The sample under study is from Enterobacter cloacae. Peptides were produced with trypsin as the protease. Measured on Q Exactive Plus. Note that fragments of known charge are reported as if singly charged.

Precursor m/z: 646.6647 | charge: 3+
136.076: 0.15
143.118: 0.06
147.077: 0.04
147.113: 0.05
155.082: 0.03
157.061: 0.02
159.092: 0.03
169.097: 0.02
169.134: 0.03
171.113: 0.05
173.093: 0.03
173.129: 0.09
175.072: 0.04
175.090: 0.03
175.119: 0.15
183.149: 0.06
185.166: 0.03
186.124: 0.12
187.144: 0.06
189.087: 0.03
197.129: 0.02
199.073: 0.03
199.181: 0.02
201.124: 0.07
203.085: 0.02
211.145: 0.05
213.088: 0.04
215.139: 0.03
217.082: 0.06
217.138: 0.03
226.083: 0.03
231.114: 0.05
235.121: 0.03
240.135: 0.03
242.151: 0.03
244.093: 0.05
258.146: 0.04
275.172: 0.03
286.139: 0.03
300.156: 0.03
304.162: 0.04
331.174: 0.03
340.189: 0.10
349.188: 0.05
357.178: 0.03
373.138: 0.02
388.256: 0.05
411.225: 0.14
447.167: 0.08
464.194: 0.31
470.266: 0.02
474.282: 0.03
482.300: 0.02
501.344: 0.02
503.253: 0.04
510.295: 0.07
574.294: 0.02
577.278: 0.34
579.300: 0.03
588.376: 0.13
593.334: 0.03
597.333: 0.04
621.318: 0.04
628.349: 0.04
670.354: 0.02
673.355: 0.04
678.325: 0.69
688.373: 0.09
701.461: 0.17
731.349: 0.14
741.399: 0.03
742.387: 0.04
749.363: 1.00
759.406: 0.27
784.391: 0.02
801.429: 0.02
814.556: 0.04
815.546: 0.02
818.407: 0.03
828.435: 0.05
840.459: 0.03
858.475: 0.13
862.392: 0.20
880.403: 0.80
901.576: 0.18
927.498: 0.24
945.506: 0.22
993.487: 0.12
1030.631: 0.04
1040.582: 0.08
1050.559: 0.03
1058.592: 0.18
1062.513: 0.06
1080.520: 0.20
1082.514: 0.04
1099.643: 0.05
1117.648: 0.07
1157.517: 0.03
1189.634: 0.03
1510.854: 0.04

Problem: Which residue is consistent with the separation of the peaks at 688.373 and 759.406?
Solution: Gap of 71.033 observed, consistent with residue mass 71.037 for alanine (A).

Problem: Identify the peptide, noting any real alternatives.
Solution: GKYPLEAVSIMATIC[+57.0215]ER - confident, 99%

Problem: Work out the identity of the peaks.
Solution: 749.36 [y6], 880.40 [y7], 678.33 [y5], 577.28 [y4], 464.19 [y3], 759.41 [b7], 927.50 [b9-H2O], 945.51 [b9], 1080.52 [y9], 862.39 [y7-H2O], 1058.59 [b10], 175.12 [y1], 136.08 [imm(Y)], 731.35 [y6-H2O], 411.23 [int(PLEA)], 858.48 [b8], 186.12 [b2], 993.49 [y8], 340.19 [int(PLE)], 173.13 [int(SI-CO)], 688.37 [b6], 1040.58 [b10-H2O], 447.17 [y3-NH3], 510.30 [int(PLEAV)], 201.12 [int(SI)], 143.12 [int(AV-CO)], 1062.51 [y9-H2O], 187.14 [int(TI-CO)], 183.15 [int(PL-CO)], 171.11 [int(AV)], 211.15 [int(PL)], 349.19 [b3], 258.15 [int(AVS)], 503.25 [int(YPLE)], 304.16 [y2], 215.14 [int(TI)], 741.40 [b7-H2O], 240.14 [int(AVS-H2O)], 1189.63 [b11], 840.46 [b8-H2O], 155.08 [int(AT-H2O)], 173.09 [int(AT)], 175.09 [int(MA-CO)], 331.17 [b3-H2O], 300.16 [int(EAV)], 670.35 [b6-H2O], 169.10 [b2-NH3], 203.09 [int(MA)], 197.13 [int(TI-H2O)]